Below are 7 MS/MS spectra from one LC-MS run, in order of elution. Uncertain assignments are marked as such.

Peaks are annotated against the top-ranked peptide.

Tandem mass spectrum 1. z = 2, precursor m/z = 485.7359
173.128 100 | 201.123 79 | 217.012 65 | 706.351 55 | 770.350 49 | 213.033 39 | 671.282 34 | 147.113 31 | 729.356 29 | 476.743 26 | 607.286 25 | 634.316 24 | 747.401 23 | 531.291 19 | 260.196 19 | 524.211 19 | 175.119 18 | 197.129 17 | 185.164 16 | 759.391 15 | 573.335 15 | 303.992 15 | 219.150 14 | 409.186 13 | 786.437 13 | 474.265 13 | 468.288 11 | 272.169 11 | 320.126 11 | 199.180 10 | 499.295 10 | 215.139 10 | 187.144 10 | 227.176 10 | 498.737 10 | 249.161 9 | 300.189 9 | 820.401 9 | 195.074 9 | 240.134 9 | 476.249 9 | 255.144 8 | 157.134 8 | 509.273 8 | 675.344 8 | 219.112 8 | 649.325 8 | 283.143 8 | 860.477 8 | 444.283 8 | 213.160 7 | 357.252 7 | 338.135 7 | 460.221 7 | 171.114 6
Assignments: {"y1 +R": 175.119, "y3 +SM(ox)": 409.186, "y4 +D": 524.211, "y5 +F": 671.282, "y6 +V": 770.350, "b2 +TV": 201.123, "b3 +V": 300.189, "b6 +FDS": 649.325, "y5-64": 607.286, "y6-64": 706.351, "a2": 173.128}
Rank 1: TVVFDSM(ox)R
Posterior probability: 0.99
Not ruled out: nothing close
Error: -1.8 ppm; Bonds covered: 6 of 7; Protein match: SKI2 subunit of superkiller complex (SKIC2, A0ABI0P467); Precursor neutral mass: 969.457 Da

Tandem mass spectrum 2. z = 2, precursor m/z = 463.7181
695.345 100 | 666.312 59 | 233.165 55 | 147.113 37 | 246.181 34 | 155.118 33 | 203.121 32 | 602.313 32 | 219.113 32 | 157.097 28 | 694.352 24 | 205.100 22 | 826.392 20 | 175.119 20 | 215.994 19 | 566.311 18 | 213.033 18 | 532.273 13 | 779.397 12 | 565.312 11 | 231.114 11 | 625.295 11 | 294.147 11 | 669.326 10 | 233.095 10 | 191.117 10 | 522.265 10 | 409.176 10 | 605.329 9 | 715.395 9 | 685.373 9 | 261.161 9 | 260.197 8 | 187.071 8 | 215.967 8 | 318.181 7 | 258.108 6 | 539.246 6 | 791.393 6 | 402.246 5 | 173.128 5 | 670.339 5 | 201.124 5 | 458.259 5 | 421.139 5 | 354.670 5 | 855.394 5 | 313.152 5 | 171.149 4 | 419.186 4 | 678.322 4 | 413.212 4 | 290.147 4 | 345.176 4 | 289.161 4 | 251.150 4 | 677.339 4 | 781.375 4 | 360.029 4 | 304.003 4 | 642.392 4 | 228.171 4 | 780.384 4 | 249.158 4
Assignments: {"y1 +K": 147.113, "y2 +M(ox)": 294.147, "y3 +D": 409.176, "y4 +L": 522.265, "y5 +F": 669.326, "y7 +GE": 855.394, "b3 +AGE": 258.108, "y3-64": 345.176, "y4-64": 458.259, "y5-64": 605.329, "y7-64": 791.393, "y7-18^2": 419.186}
Rank 1: AGEFLDM(ox)K
Posterior probability: 0.90
Not ruled out: nothing close
Error: +0.1 ppm; Bonds covered: 6 of 7; Protein match: Endosome-lysosome associated apoptosis and autophagy regulator 1 (ELAPOR1, A0AAA9SZ40); Precursor neutral mass: 925.422 Da

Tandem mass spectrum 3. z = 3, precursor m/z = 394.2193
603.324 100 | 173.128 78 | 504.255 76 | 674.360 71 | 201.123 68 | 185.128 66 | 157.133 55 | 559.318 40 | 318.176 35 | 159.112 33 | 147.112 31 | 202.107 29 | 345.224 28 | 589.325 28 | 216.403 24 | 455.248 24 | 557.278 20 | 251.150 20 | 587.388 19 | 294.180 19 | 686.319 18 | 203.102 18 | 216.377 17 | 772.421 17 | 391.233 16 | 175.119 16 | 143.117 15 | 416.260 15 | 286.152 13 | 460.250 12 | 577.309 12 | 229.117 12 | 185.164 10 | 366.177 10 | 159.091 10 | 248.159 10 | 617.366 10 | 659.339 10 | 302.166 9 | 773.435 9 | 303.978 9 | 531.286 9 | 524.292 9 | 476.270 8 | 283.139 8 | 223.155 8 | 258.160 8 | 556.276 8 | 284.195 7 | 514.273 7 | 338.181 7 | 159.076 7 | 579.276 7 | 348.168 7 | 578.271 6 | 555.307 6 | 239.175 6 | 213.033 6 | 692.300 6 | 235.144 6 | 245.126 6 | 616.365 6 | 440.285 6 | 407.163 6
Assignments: {"y1 +R": 175.119, "y3 +GL": 345.224, "y4 +A": 416.260, "y5 +D": 531.286, "y6 +Q": 659.339, "y7 +L": 772.421, "y8^2 +H": 455.248, "y10^2 +SL": 555.307, "b2 +AS": 159.076}
Rank 1: ASLHLQDAGLR
Posterior probability: 0.90
Not ruled out: nothing close
Error: +0.0 ppm; Bonds covered: 9 of 10; Protein match: NAC alpha domain containing (NACAD, A0ABI0NMW2); Precursor neutral mass: 1179.636 Da
Likely also present: LAVWGNK, 2+, precursor 394.23. Ions: y1 147.112, b2 185.128, b3 284.195, y3 318.176, y4 504.255, y5 603.324, y6 674.360

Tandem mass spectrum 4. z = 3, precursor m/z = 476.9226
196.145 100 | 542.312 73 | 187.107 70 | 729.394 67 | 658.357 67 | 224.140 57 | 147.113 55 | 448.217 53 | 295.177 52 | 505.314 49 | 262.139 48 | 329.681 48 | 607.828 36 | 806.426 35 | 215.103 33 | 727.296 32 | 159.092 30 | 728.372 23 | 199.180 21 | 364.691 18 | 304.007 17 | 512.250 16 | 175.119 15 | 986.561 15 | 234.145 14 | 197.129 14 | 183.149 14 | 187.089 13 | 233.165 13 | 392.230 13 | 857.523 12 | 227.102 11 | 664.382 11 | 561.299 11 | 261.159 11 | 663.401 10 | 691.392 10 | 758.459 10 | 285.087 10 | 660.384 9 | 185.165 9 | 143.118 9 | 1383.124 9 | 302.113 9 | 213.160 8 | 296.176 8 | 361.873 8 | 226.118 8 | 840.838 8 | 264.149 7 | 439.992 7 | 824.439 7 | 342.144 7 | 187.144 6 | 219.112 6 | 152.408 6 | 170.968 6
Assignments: {"y1 +K": 147.113, "y6": 758.459, "y7 +V": 857.523, "y8 +E": 986.561, "y9^2 +P": 542.312, "y10^2 +M": 607.828, "b2 +DV": 215.103, "b9-17^2": 512.250, "a2": 187.107}
Rank 1: DVMPEVNRVLEK
Posterior probability: 0.99
Not ruled out: nothing close
Error: +1.2 ppm; Bonds covered: 6 of 11; Protein match: Glucose-6-phosphate isomerase (GPI, Q3ZBD7); Precursor neutral mass: 1427.746 Da

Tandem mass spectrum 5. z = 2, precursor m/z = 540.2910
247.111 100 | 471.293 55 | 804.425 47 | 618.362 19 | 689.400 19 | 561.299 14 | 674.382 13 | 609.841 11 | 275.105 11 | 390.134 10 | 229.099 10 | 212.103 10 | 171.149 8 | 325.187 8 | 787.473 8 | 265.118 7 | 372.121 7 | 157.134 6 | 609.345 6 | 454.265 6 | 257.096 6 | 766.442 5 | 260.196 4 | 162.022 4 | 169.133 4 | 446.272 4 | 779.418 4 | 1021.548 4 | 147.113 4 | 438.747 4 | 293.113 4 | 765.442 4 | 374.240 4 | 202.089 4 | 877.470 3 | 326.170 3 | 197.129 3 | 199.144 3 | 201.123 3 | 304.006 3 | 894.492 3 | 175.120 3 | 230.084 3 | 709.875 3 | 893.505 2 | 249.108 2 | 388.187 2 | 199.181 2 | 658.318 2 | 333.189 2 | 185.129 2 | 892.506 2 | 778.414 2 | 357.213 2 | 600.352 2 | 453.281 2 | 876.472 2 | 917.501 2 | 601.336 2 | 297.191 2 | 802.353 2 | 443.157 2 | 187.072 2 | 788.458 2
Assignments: {"y1 +R": 175.120, "y3 +AS": 333.189, "y4 +L": 446.272, "y5 +D": 561.299, "y6 +I": 674.382, "y7 +L": 787.473, "b2 +EY": 293.113, "b2-18": 275.105, "b3-18": 388.187, "a2": 265.118}
Rank 1: EYLIDLASR
Posterior probability: 0.90
Not ruled out: nothing close
Error: +1.5 ppm; Bonds covered: 6 of 8; Protein match: Wolframin (WFS1, G3N348); Precursor neutral mass: 1078.567 Da

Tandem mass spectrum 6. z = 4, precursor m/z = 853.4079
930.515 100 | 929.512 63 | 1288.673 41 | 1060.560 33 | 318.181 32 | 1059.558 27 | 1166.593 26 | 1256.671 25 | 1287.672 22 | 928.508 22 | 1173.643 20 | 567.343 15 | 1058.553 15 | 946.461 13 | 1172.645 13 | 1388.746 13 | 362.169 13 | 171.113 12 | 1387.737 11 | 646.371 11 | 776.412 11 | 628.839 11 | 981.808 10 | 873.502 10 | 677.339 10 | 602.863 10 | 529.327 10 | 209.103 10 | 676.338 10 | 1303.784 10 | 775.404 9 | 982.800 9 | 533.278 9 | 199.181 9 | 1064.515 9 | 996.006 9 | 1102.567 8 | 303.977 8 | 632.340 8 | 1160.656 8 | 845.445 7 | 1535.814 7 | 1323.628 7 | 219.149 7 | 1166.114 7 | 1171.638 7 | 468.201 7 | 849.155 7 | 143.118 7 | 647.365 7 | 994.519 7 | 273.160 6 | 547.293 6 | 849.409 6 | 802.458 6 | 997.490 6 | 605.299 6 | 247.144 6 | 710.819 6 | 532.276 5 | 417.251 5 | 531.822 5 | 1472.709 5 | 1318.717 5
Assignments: {"y10": 1172.645, "y17^2": 946.461, "y18^2 +V": 996.006, "y19^2 +H": 1064.515, "y26^3": 981.808, "b2 +HA": 209.103, "b4 +C(cam)V": 468.201, "b12^2": 710.819, "precursor-17^4": 849.155, "precursor-17^4 iso1": 849.409}
Rank 1: HAC(cam)VPVDFEEVHVSSTADEEDIRNAIMAIR
Posterior probability: 0.60
Not ruled out: something unlisted (prob. 0.40)
Precursor neutral mass: 3409.602 Da

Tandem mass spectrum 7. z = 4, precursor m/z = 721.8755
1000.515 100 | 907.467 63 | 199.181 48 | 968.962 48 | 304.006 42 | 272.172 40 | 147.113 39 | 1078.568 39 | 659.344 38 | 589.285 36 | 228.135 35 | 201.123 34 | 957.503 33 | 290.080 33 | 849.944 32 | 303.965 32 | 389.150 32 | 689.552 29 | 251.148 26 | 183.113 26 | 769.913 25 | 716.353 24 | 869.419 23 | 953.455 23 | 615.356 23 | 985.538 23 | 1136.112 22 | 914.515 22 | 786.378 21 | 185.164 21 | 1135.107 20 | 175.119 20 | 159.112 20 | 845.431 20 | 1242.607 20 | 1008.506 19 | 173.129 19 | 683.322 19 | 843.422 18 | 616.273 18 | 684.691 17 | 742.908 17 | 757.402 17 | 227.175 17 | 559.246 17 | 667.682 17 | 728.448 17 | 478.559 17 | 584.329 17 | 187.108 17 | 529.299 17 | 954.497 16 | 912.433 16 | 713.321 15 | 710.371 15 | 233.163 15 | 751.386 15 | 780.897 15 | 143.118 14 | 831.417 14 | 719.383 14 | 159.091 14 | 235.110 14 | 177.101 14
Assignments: {"y1 +K": 147.113, "y5": 615.356, "y6 +I": 728.448, "y7 +W": 914.515, "y14^2": 849.944, "y15^2 +D": 907.467, "y17^2 +SV": 1000.515, "y19^2 +GV": 1078.568, "y19^3": 719.383, "y20^2 +L": 1135.107, "b2 +LN": 228.135, "b5 +C(cam)EV": 616.273, "b7 +LG": 786.378, "int. C(cam)EV": 389.150, "immonium W": 159.091}
Rank 1: LNC(cam)EVLGVSVDSQFTHLAWINTPRK
Posterior probability: 0.90
Not ruled out: nothing close
Error: +1.0 ppm; Bonds covered: 11 of 24; Protein match: Peroxiredoxin-2 (PRDX2, Q9BGI3); Precursor neutral mass: 2883.473 Da

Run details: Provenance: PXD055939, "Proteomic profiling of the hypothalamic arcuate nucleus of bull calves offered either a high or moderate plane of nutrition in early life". Sample: Bos taurus. The sample: material: hypothalamic arcuate nucleus. Proteins were proteolysed with trypsin. Fragmentation was carried out by HCD, with Q Exactive HF as the instrument.